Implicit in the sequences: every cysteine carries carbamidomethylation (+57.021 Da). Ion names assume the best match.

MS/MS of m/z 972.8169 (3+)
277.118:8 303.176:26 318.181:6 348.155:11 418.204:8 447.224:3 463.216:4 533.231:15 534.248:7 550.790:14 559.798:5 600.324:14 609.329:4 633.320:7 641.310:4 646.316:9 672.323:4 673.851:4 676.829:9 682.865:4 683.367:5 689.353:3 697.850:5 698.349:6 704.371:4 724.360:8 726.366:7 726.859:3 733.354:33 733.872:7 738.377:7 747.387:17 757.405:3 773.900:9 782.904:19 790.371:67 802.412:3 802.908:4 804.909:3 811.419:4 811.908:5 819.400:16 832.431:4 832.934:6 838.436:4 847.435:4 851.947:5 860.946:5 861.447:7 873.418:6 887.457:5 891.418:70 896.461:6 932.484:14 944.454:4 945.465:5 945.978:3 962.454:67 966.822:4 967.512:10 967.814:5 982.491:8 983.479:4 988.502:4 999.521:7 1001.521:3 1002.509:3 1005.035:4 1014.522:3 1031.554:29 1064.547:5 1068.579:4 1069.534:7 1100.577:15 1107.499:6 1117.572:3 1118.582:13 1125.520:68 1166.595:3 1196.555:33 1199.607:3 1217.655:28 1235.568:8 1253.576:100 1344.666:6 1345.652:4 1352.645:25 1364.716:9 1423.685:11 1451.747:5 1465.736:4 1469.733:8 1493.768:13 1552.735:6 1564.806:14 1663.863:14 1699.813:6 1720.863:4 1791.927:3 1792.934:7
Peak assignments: 303.176 y2 | 418.204 y3 | 533.231 y4 | 646.316 y5 | 733.354 y6 | 790.371 y7 | 891.418 y8 | 962.454 y9 | 1125.520 y10 | 1196.555 y11 | 1253.576 y12 | 1352.645 y13 | 676.829 y13(2+) | 1423.685 y14 | 1552.735 y15 | 704.371 b6 | 819.400 b7 | 932.484 b8 | 1031.554 b9 | 1118.582 b10 | 559.798 b10(2+) | 1217.655 b11 | 609.329 b11(2+) | 1364.716 b12 | 682.865 b12(2+) | 1493.768 b13 | 747.387 b13(2+) | 1564.806 b14 | 782.904 b14(2+) | 1663.863 b15 | 832.431 b15(2+) | 860.946 b16(2+) | 1791.927 b17 | 896.461 b17(2+) | 944.454 y9-18 | 1107.499 y10-18 | 1235.568 y12-18 | 1014.522 b9-17 | 1100.577 b10-18 | 550.790 b10-18(2+) | 600.324 b11-18(2+) | 673.851 b12-18(2+) | 738.377 b13-18(2+) | 773.900 b14-18(2+) | 851.947 b16-18(2+) | 887.457 b17-18(2+) | 966.822 parent-18(3+) | 277.118 internal-FE | 348.155 internal-FEA | 447.224 internal-VFEA | 463.216 internal-SVFE | 683.367 b12(2+) isotope | 832.934 b15(2+) isotope | 861.447 b16(2+) isotope | 1792.934 b17 isotope
Ranked matches:
- FRGETLDLVSVFEAVGAYATGSIDDQR (99%)
Mods: none
Elemental formula: C128H198N34O44
Error: -0.4 ppm
Intensity explained: 81%
Protein: Dihydroxy-acid dehydratase (ilvD, A0A0D8FWM1)
Location: 158-184
Species: Ferrimicrobium acidiphilum
Order not shown by the fragments: F1-L6, Q26-R27

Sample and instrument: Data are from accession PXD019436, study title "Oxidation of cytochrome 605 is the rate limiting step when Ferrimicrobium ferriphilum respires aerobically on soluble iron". Species: Ferrimicrobium acidiphilum DSM 19497. Conditions of this sample: strain: DSM 19497; material: cells. The protein sample was treated with trypsin for digestion. Spectra from Orbitrap Fusion, fragmentation method HCD.